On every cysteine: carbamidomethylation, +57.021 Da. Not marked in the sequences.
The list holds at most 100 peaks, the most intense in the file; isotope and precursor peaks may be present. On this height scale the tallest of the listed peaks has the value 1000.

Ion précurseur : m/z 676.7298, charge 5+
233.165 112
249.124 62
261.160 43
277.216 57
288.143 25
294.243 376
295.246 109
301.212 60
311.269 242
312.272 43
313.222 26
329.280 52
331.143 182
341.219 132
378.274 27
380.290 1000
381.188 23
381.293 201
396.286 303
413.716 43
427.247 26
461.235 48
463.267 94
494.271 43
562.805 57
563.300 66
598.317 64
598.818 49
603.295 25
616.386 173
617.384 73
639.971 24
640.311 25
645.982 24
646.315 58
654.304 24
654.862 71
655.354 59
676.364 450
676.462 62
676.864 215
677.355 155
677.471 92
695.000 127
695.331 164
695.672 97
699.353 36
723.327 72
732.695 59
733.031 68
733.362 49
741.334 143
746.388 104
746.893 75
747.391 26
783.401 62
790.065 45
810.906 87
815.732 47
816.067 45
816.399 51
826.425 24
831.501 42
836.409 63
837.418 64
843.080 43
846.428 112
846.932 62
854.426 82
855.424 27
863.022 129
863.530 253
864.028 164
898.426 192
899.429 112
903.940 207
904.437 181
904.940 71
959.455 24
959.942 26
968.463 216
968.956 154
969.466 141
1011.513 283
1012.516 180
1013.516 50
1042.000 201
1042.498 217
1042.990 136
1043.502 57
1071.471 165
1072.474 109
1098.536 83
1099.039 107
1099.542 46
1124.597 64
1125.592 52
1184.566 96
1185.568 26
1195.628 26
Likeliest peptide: TAAHICSICGLLFEDAESLERHGLTHGAGEK [very strong, 99%]
Modified residues: only the fixed ones
Theoretical neutral mass: 3378.6085 Da
Bond coverage: 14 of 30
Protein's organism: Homo sapiens
Measured neutral mass: 3378.613 Da
Stretches of unproven order: T1-H4, C9-G10, S18-H26, G27-K31
Ions assigned: y19(2+) isotope = 1042.498, y18(2+) = 968.463, y17(2+) = 903.940, y19(2+) = 1042.000, int ICG = 331.143, y17(2+) isotope = 904.437, b10 = 1071.471, y19(3+) isotope = 695.331, y18(2+) isotope = 968.956, b7 = 741.334, y18(2+) 2nd isotope = 969.466, y19(3+) = 695.000, y16(2+) = 846.428, b10 isotope = 1072.474, y20(2+) isotope = 1099.039, y14(2+) = 746.388, y19(3+) 2nd isotope = 695.672, b11 = 1184.566, y15(2+) = 810.906, y20(2+) = 1098.536, b8 = 854.426, y14(2+) isotope = 746.893, b7-18 = 723.327, y17(2+) 2nd isotope = 904.940, y20(3+) isotope = 733.031, y16-18(2+) = 837.418, b8-18 = 836.409, y16(2+) isotope = 846.932, y20(3+) = 732.695, y20(3+) 2nd isotope = 733.362, y5 = 461.235, y20(2+) 2nd isotope = 1099.542, b5 = 494.271, b8 isotope = 855.424, y14(2+) 2nd isotope = 747.391, y18-17(2+) = 959.942, b11 isotope = 1185.568, b6 = 654.304, a8 = 826.425, y18-18(2+) = 959.455, y18(3+) = 645.982, b4 = 381.188

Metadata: The sample was obtained from Homo sapiens. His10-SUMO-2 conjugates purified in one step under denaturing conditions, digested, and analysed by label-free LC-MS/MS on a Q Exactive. Sample details: strain: U2OS; treatment: hydroxyurea; time: 24 h; extract: His10-SUMO-2 conjugate purification (denaturing). Digestion protease: trypsin. Fragmented by HCD.